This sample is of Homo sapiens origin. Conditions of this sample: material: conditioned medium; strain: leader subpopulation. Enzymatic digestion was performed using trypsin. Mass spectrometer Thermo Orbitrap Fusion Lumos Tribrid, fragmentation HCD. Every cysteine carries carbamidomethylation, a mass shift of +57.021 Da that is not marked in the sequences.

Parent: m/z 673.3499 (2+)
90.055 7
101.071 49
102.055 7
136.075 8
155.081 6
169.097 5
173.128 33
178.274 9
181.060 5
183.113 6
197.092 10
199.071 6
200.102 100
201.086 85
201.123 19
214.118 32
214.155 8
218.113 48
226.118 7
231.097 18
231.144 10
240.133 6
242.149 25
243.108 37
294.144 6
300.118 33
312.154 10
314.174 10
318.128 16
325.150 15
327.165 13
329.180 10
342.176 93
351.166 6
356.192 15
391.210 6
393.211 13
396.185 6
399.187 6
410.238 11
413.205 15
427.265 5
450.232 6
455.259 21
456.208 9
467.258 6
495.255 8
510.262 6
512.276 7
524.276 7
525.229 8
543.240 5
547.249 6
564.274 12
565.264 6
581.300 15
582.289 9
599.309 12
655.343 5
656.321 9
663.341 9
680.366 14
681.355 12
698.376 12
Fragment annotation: 200.102 -> y2-H2O, 342.176 -> b3, 201.086 -> y2-NH3, 101.071 -> Q immonium, 218.113 -> y2, 300.118 -> TES-H2O internal, 214.118 -> b2, 455.259 -> b4, 318.128 -> TES internal, 356.192 -> NQI internal, 581.300 -> b6-H2O, 325.150 -> b3-NH3, 680.366 -> b7-H2O, 698.376 -> b7, 599.309 -> b6, 681.355 -> b7-NH3, 329.180 -> SIQ internal, 197.092 -> b2-NH3, 314.174 -> y3-NH3, 582.289 -> b6-NH3, 495.255 -> b5-NH3, 512.276 -> b5, 90.055 -> y1, 102.055 -> E immonium, 427.265 -> a4
Hits:
1. VNQIGSVTESIQA (50%)
2. VNQIGSVTESLQA (50%)
The sequence fits with Ile and with Leu.